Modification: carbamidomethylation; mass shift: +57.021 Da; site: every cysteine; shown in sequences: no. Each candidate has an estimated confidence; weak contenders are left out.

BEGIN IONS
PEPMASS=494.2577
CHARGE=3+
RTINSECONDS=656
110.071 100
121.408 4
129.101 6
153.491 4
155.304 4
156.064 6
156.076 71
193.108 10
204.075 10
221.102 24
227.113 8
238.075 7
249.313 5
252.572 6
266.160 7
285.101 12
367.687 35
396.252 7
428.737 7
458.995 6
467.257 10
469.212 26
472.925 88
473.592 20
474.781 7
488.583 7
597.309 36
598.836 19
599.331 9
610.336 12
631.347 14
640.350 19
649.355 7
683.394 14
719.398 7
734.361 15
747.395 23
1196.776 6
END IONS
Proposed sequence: HM[+15.9949]IVIHHKGGQAH (85%); alternatively H[+15.9949]MIVIHHKGGQAH (15%)
Too few site-determining ions to place the modification firmly.
PTMs: oxidation on M2
Elemental formula: C64H101N23O16S
Monoisotopic mass: 1479.7517 Da
Mass error: -0.3 ppm
Share of listed intensity explained: 74%
Bond coverage: 7 of 12
Protein's organism: Homo sapiens
Observed mass: 1479.751 Da
Cleavage: one end was not made by the enzyme
Order not shown by the fragments: H1-M2, I3-I5, G9-Q11
Ions assigned for the first candidate:
156.08,y1 +H
227.11,y2 +A
469.21,y5 +GGQ
597.31,y6 +K
734.36,y7 +H
367.69,y7^2
598.84,y11^2
285.10,b2 +HM[+15.9949]
610.34,b5 +IVI
747.40,b6 +H
221.10,b2-CH4SO
683.39,b6-CH4SO
719.40,a6
472.93,parent-CH4SO^3
488.58,parent-NH3^3
266.16,int HK
110.07,imm H

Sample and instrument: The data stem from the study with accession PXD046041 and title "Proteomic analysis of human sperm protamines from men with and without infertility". The sample material stems from Homo sapiens. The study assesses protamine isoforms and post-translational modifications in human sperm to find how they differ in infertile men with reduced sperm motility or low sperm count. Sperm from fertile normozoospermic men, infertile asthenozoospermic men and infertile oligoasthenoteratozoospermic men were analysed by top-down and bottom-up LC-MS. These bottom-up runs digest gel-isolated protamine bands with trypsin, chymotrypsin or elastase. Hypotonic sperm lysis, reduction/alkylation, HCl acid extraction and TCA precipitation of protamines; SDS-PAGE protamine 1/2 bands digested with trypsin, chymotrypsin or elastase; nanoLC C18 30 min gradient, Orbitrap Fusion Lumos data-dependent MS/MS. Sample conditions: material: sperm; extract: acid-extracted protamines, gel bands of protamine 1 and 2. Peptides were generated by digestion with chymotrypsin. Note that the instrument was Orbitrap Fusion Lumos.